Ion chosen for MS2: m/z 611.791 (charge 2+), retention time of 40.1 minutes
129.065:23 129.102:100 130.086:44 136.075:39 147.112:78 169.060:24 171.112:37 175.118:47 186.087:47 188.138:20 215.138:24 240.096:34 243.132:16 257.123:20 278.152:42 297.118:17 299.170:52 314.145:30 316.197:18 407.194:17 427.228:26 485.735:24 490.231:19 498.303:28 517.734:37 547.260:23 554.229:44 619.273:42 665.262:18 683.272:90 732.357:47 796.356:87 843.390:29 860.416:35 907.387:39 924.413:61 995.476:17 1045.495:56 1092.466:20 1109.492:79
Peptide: IGQQIEM(+15.99)EMK - 98%
Mods: oxidation on M7; Elemental formula: C50H87N13O18S2; Explained intensity: 78%; Bond coverage: 9 of 9; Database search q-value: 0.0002; Protein match: Titin (Ttn, A2ASS6); Taxon: Mus musculus
Peak labels: y1-H2O = 129.102, y1-NH3 = 130.086, y1 = 147.112, b2 = 171.112, int. GQ = 186.087, int. IE-CO = 215.138, int. IE = 243.132, int. QQ = 257.123, y2 = 278.152, b3 = 299.170, int. GQQ = 314.145, y3 = 407.194, b4 = 427.228, y4-CH4SO = 490.231, y8-H2O^2 = 517.734, y4 = 554.229, y5-CH4SO = 619.273, y5-H2O = 665.262, y5 = 683.272, y6-CH4SO = 732.357, y6 = 796.356, y7-CH4SO = 860.416, y7-NH3 = 907.387, y7 = 924.413, y9-CH4SO = 1045.495, y9-NH3 = 1092.466, y9 = 1109.492

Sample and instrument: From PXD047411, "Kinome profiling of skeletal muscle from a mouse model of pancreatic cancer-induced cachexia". The sample under study is from Mus musculus. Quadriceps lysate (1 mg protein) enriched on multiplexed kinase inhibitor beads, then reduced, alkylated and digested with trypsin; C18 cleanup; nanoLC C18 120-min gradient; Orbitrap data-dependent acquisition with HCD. The sample: strain: C57BL/6J; material: quadriceps muscle; extract: multiplexed kinase inhibitor bead enrichment. Enzymatic digestion was performed using trypsin. Fragmentation: HCD; instrument: Q Exactive HF.